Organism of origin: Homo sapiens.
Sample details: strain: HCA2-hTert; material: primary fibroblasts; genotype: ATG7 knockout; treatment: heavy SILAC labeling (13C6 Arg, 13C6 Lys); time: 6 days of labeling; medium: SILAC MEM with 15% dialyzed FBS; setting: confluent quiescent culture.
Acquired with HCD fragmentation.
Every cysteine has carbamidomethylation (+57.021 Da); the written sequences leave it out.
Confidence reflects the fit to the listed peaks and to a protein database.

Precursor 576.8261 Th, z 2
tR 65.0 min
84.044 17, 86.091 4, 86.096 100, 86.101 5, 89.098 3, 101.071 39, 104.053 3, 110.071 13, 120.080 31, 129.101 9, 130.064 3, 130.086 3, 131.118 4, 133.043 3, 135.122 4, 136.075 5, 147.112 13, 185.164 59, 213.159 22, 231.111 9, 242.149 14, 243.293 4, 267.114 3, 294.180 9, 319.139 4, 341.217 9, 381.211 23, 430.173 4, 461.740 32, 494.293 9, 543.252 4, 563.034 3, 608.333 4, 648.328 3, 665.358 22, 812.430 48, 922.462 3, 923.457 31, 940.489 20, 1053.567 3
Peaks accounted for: 147.112 = y1 | 294.180 = y2 | 381.211 = y3 | 494.293 = y4 | 608.333 = y5 | 665.358 = y6 | 812.430 = y7 | 940.489 = y8 | 1053.567 = y9 | 213.159 = b2 | 341.217 = b3 | 129.101 = y1-H2O | 130.086 = y1-NH3 | 648.328 = y6-NH3 | 923.457 = y8-NH3 | 461.740 = y8-H2O++ | 185.164 = a2 | 242.149 = int. LQ | 319.139 = int. FGN | 84.044 = imm Q-NH3 | 86.096 = imm L/I | 101.071 = imm Q | 120.080 = imm F
Putative peptide: VLQFGNISFK
Match confidence: confident
Modifications: none | Mass error: +3.3 ppm | Backbone bonds with an ion: 9 of 9 | Stretches of unproven order: none